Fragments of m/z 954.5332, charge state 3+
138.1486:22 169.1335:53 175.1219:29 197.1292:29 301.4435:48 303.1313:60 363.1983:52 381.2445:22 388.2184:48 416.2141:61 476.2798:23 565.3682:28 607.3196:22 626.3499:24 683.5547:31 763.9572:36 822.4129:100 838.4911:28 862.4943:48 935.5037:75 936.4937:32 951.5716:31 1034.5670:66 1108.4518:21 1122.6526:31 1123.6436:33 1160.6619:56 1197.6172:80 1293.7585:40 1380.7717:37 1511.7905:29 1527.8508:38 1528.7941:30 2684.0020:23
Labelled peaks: y1 +R at 175.1219 | y3 +ST at 363.1983 | y4 +L at 476.2798 | y5 +M at 607.3196 | y7 +SQ at 822.4129 | y8 +I at 935.5037 | y9 +V at 1034.5670 | y10 +Y at 1197.6172 | y13 +SNL at 1511.7905 | y25++ at 1380.7717 | b3 +TSN at 303.1313 | b4 +I at 416.2141 | b6 +PI at 626.3499 | a4 at 388.2184 | PIILQ internal at 565.3682
Best match: TSNIPIILQSALVSNLYVISQMLSTR
Confidence in the match: confident, 99%
Alternative assignments: nothing close
Formula: C127H217N33O39S; Precursor mass error: +1.6 ppm; Explained intensity: 53%; Precursor neutral mass: 2860.578 Da

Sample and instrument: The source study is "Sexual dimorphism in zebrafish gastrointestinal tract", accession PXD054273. The material is from Danio rerio. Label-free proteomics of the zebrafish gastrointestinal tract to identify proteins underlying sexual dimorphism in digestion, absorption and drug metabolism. Sample details: material: gastrointestinal tract. The peptides come from proteins digested with trypsin. The spectra come from Q Exactive HF, and fragmentation was by HCD.